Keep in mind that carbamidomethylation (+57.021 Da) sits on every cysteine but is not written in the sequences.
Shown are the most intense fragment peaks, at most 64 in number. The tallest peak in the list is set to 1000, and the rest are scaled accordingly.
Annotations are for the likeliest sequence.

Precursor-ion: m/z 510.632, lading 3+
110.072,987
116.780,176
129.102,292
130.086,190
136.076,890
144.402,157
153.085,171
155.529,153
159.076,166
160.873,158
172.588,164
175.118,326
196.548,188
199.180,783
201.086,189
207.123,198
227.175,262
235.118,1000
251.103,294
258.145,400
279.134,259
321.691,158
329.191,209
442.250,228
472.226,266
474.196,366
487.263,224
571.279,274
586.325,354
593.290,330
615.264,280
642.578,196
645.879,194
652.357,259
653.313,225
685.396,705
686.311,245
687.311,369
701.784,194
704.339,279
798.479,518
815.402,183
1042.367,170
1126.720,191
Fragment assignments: 175.12 -> y1, 329.19 -> y3, 487.26 -> y5, 586.33 -> y6, 685.40 -> y7, 798.48 -> y8, 652.36 -> y13^2+, 227.18 -> b2, 199.18 -> a2, 258.15 -> internal-VGT, 110.07 -> immonium H
Putative peptide: LLAEAPHIVVGTPGR
How sure: confident, 99%
Modified residues: none
Molecular formula: C69H116N20O19
Protein match: RNA helicase (LOC115589498, A0A671XIM0)
Position in protein: 152-166
Order not fixed by the main ion series: A3-H7, G11-T12, P13-G14

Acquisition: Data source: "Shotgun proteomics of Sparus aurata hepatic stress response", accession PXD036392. The material is from Sparus aurata. Sample conditions: material: liver; trial: hypoxia; time: 48 h. The proteins were cleaved with trypsin. Instrument of acquisition: Q Exactive.